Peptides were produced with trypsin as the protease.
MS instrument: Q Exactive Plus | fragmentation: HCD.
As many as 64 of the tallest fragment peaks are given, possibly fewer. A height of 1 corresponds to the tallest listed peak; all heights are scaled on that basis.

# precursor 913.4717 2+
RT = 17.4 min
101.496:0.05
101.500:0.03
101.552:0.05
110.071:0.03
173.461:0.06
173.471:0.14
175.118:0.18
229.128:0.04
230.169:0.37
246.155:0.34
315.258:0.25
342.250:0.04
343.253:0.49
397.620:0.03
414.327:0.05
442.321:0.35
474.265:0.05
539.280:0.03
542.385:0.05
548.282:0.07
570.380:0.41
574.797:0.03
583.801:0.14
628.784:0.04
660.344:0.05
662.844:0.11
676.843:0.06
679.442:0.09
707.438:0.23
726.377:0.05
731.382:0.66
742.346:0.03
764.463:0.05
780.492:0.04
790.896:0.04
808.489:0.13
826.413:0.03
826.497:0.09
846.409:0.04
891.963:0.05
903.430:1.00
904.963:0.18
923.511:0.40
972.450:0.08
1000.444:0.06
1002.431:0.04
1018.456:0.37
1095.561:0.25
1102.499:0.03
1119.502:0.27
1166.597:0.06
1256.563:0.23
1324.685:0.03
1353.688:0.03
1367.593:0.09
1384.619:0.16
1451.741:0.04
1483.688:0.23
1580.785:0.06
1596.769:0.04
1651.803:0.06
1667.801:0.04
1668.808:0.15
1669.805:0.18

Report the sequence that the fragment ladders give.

The precursor is at m/z 913.4717, its charge is 2+, and its neutral mass is 1824.929 Da.

Beginning at water plus a proton (19.018), read the y ions from the C-terminus:
y1 175.118: +156.100 = R
y2 246.155: +71.037 = A
y4 474.265: +228.110 = perhaps D + L/I, or E + V, or M + P (order unknown)
y5 660.344: +186.079 = W
y6 731.382: +71.038 = A
y7 846.409: +115.027 = D
y8 903.430: +57.021 = G
y9 1018.456: +115.026 = a gap consistent with D
y10 1119.502: +101.046 = T
y11 1256.563: +137.061 = H
y12 1384.619: +128.056 = Q
y13 1483.688: +99.069 = V
Subtracting the last y ion from MH+: 342.25 = L/I with the terminal +229.16

The b ions, taken from the N-terminus, build up from a proton (1.007):
b1 343.253: +342.246 = L/I with the terminal +229.16
b2 442.321: +99.068 = V
b3 570.380: +128.059 = Q
b4 707.438: +137.058 = H
b5 808.489: +101.051 = T
b6 923.511: +115.022 = a gap consistent with D
b8 1095.561: +172.050 = perhaps D + G (order unknown)
b9 1166.597: +71.036 = A
b11 1451.741: +285.144 = perhaps E + R, or V + W (order unknown)
b12 1580.785: +129.044 = E
Subtract the last b ion from the whole peptide (MH+, less water): 227.14 = perhaps A + R, or L/I + N, or Q + V (order unknown)

b 1451.741 plus y 474.265 differs from the neutral mass plus two protons by 99.06 = V

Reading, N- to C-terminus: (tmt)-LVQHT<gap 115.022>GDAWVEAR (unresolved stretches are given as masses). Mass does not tell L from I, so L stands for either.

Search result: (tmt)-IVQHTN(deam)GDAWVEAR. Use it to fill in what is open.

Gap 115.022 -> N(deam) (115.027)
The peptide's calculated mass is 1824.932 Da.

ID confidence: confident
Marked peaks:
- 110.071: H immonium
- 175.118: y_1
- 229.128: y_2-NH3
- 230.169: whole tag
- 246.155: y_2
- 315.258: a_1
- 343.253: b_1
- 414.327: a_2
- 442.321: b_2
- 474.265: y_4
- 539.280: b_8-H2O++
- 542.385: a_3
- 548.282: b_8++
- 570.380: b_3
- 574.797: b_9-H2O++
- 583.801: b_9++
- 628.784: y_11++
- 660.344: y_5
- 676.843: b_10++
- 679.442: a_4
- 707.438: b_4
- 726.377: b_11++
- 731.382: y_6
- 742.346: y_13++
- 780.492: a_5
- 790.896: b_12++
- 808.489: b_5
- 826.413: b_13++
- 846.409: y_7
- 903.430: y_8
- 904.963: p-NH3++
- 923.511: b_6
- 1000.444: y_9-H2O
- 1018.456: y_9
- 1095.561: b_8
- 1119.502: y_10
- 1166.597: b_9
- 1256.563: y_11
- 1367.593: y_12-NH3
- 1384.619: y_12
- 1451.741: b_11
- 1483.688: y_13
- 1580.785: b_12